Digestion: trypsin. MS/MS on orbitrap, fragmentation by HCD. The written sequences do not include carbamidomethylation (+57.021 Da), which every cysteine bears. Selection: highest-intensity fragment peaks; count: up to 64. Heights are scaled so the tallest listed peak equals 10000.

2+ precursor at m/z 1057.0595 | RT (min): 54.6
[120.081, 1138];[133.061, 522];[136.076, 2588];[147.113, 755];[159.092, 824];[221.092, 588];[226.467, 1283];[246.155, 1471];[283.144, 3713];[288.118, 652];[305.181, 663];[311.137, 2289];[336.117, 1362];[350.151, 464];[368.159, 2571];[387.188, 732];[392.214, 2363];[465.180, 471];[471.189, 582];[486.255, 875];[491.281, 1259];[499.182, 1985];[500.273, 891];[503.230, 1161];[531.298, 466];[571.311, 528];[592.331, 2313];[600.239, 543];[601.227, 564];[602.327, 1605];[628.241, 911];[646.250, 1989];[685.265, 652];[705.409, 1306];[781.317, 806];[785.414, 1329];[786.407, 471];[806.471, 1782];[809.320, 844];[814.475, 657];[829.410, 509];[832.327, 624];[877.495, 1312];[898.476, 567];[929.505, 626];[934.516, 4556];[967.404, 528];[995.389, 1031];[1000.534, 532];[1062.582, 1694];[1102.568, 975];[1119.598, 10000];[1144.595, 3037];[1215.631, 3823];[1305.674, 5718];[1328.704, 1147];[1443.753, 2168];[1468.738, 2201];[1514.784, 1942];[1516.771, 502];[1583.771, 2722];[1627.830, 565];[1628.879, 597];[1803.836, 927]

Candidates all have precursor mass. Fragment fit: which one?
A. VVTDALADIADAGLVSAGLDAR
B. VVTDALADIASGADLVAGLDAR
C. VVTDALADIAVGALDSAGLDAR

B, sequence VVTDALADIASGADLVAGLDAR. The b and y ions that match come to 11 for A, 14 for B and 11 for C.

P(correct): 0.99
Labelled peaks: 1215.631 -> y_13, 1144.595 -> y_12, 1443.753 -> y_15, 1514.784 -> y_16, 602.327 -> y_6, 246.155 -> y_2, 785.414 -> b_8, 1328.704 -> y_14, 486.255 -> b_5, 387.188 -> internal-VTDA, 814.475 -> y_8, 288.118 -> internal-TDA, 929.505 -> y_9, 898.476 -> b_9, 1000.534 -> y_10, 531.298 -> y_5